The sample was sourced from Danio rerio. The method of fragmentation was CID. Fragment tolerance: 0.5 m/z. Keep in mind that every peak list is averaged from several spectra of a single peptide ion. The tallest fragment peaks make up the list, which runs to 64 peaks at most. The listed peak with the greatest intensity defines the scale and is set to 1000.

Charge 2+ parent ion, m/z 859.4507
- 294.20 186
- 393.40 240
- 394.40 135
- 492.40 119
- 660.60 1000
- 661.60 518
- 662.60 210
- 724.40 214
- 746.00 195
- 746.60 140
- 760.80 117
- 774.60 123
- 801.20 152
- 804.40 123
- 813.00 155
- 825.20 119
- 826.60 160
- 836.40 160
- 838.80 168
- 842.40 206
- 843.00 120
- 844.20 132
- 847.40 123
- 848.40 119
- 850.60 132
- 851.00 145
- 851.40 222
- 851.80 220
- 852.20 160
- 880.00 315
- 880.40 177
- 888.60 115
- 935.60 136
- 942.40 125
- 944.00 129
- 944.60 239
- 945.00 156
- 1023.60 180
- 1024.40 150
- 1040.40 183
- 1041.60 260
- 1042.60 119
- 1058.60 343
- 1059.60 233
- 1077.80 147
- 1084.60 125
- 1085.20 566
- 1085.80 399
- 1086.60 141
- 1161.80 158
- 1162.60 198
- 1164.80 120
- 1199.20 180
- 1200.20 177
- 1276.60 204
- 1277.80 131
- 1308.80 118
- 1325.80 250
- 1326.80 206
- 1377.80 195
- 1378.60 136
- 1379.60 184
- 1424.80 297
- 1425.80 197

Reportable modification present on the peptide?
Yes, it carries carbamidomethylation on C8.

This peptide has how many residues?
Length: 16 residues.

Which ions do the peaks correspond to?
y2 294.20
y3 393.40
y4 492.40
y6 660.60
y11 1161.80
y12 1276.60
y13 1377.80
y14++ 746.00
b10 1058.60
b13 1325.80
b14 1424.80
b10-NH3 1041.60
b13-NH3 1308.80
precursor-H2O++ 850.60
y6 M+1 661.60
b10-NH3 M+1 1042.60
b10 M+1 1059.60
b13 M+1 1326.80
b14 M+1 1425.80

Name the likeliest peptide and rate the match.
VQLTDGGC[+57.0215]NIPAVVFK (almost certain)

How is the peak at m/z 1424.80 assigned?
You are looking at b14 at m/z 1424.80, which corresponds to the first 14 residues (VQLTDGGCNIPAVV), charge 1+.

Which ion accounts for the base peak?
It is y6 at m/z 660.60: the last 6 residues (PAVVFK), charge 1+.

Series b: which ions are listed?
b10, b13 and b14.

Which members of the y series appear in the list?
y2, y3, y4, y6, y11, y12, y13 and y14.